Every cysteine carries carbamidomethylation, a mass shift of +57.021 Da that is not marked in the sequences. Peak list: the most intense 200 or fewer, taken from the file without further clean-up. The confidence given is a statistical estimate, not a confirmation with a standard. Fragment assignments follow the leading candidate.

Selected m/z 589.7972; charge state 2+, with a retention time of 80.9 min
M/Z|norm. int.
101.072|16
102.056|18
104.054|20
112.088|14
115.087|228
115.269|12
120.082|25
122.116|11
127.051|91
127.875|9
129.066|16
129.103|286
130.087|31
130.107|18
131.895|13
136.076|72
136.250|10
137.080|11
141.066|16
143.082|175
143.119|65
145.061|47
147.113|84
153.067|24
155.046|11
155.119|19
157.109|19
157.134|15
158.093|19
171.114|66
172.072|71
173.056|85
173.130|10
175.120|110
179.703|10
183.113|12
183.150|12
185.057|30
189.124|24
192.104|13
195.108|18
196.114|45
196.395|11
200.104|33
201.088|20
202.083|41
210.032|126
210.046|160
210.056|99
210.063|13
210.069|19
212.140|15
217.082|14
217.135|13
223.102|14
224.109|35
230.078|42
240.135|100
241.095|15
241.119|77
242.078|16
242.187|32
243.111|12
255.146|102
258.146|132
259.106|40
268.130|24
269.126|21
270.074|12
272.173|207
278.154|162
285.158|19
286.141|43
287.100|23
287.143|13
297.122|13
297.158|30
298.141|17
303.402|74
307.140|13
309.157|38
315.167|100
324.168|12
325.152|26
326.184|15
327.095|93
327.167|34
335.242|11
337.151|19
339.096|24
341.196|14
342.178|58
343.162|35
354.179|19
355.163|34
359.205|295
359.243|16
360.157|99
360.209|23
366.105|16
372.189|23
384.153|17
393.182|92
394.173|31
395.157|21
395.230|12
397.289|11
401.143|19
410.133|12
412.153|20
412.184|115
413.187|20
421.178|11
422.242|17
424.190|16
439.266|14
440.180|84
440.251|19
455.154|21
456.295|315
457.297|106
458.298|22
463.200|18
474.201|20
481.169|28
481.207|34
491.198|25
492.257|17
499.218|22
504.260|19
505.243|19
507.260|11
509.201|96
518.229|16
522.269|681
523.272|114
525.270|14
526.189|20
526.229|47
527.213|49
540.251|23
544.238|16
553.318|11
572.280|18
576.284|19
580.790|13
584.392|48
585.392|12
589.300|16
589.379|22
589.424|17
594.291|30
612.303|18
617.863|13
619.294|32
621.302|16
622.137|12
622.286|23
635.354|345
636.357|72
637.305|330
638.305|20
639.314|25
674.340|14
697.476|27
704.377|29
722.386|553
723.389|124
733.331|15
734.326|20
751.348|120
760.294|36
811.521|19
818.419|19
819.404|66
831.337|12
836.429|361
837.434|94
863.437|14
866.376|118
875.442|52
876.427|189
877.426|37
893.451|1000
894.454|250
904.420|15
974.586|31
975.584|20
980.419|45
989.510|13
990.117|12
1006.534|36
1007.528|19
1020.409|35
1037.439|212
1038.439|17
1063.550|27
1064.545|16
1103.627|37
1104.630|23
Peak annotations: y1 = 175.120 | y2 = 272.173 | y3 = 359.205 | y4 = 522.269 | y5 = 635.354 | y6 = 722.386 | y7 = 836.429 | y8 = 893.451 | y9 = 1006.534 | y10 = 1063.550 | b2 = 173.056 | b3 = 286.141 | b4 = 343.162 | b6 = 544.238 | y1-H2O = 157.109 | y1-NH3 = 158.093 | y2-NH3 = 255.146 | y3-H2O = 341.196 | y3-NH3 = 342.178 | y4-H2O = 504.260 | y4-NH3 = 505.243 | y6-H2O = 704.377 | y7-H2O = 818.419 | y7-NH3 = 819.404 | y8-H2O = 875.442 | y8-NH3 = 876.427 | y9-NH3 = 989.510 | b2-H2O = 155.046 | b3-H2O = 268.130 | b4-H2O = 325.152 | b5-NH3 = 440.180 | b6-H2O = 526.229 | b6-NH3 = 527.213 | b7-H2O = 639.314 | a2 = 145.061 | a3 = 258.146 | a4 = 315.167 | p-H2O^2+ = 580.790 | int(GL-CO) = 143.119 | int(GL) = 171.114 | int(GN) = 172.072 | int(NS) = 202.083 | int(GNS-H2O) = 241.095 | int(GNS) = 259.106 | int(LGN) = 285.158 | int(LGNS) = 372.189 | imm R-NH3 = 112.088 | imm Y = 136.076 | imm Y 13C = 137.080 | b3 13C = 287.143 | y3 13C = 360.209 | y4 13C = 523.272 | y5 13C = 636.357 | y6 13C = 723.389 | y7 13C = 837.434 | y8-NH3 13C = 877.426 | y8 13C = 894.454 | y10 13C = 1064.545
Best match: N[Deamidated]GLGNSIYSPR
Estimated probability: 0.99
Not ruled out: none found
PTMs: deamidation on N1
Molecular formula: C50H79N15O18
Calculated monoisotopic mass: 1177.5728 Da
Precursor mass error: +6.0 ppm
Bond coverage: 10 of 10
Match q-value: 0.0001
Measured neutral mass: 1177.580 Da
Order not fixed by the main ion series: none

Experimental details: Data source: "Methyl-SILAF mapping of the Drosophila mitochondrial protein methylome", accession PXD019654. Species of origin: Drosophila melanogaster. The digest was prepared with trypsin. Acquired with HCD fragmentation.